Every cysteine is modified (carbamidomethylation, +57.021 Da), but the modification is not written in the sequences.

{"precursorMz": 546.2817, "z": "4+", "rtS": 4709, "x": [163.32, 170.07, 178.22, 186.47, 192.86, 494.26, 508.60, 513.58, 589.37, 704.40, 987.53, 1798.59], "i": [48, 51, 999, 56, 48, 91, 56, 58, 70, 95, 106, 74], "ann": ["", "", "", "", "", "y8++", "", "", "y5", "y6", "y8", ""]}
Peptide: NEQHTVMK(gg)LPWDSLLTR
Est. probability: 60%
Runners-up: none of these (40%)

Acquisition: Sample source (organism): Homo sapiens. The sample: strain: HEK293T; material: cells; genotype: mysterin RING finger mutant (H4014N) overexpression; extract: K-ε-GG ubiquitin remnant peptide enrichment. The peptides come from proteins digested with trypsin. Instrument and fragmentation method: Orbitrap Fusion Lumos, HCD.